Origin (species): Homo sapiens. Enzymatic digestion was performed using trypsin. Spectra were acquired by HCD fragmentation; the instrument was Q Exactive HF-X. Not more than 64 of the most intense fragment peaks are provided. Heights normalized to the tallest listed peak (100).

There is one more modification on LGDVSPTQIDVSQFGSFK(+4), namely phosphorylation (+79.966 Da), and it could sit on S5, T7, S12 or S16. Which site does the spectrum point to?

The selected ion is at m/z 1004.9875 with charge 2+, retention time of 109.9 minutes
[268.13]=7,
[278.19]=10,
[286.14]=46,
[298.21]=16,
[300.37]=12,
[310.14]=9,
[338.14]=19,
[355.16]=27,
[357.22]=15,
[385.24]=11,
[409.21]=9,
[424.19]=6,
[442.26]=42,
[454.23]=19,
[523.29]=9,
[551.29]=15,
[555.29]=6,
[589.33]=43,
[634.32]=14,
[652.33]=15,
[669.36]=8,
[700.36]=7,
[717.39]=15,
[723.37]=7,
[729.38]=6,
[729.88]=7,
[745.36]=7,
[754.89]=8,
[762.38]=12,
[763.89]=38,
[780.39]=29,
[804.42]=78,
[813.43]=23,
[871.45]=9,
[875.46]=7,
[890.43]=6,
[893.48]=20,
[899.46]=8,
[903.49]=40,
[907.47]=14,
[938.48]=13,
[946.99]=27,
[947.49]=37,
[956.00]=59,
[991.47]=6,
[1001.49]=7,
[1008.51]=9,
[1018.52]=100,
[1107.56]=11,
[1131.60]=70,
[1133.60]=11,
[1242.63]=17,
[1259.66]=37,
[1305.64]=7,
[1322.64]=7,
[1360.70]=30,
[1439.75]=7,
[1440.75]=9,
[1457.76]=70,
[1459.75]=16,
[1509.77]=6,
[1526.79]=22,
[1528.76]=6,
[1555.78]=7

When tested against y13²⁺ at 729.38, y12 at 1360.70 and y13 at 1457.76, the placement at S5 holds and the placement at T7 does not. Localization to S5 is in line with y7 at 804.42, y9 at 1018.52 and y13 at 1457.76; localization to S12 is not. Evidence: y7 at 804.42, y9 at 1018.52 and y13 at 1457.76. Fits S5. Does not fit S16. Site: S5. Peptide: LGDVS(ph)PTQIDVSQFGSFK(+4).

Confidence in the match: firm
Peak labels:
268.13 → b3-H2O
286.14 → b3
298.21 → y2
385.24 → y3
442.26 → y4
454.23 → b5-H3PO4
551.29 → b6-H3PO4
589.33 → y5
652.33 → b7-H3PO4
700.36 → y6-NH3
717.39 → y6
729.38 → y13²⁺
763.89 → y14-H3PO4²⁺
780.39 → b8-H3PO4
804.42 → y7
813.43 → y15-H3PO4²⁺
893.48 → b9-H3PO4
899.46 → y17-H3PO4²⁺
903.49 → y8
956.00 → precursor-H3PO4²⁺
1001.49 → y9-NH3
1008.51 → b10-H3PO4
1018.52 → y9
1107.56 → b11-H3PO4
1131.60 → y10
1242.63 → y11-NH3
1259.66 → y11
1360.70 → y12
1439.75 → y13-H2O
1440.75 → y13-H2O iso1
1457.76 → y13
1526.79 → y14-H3PO4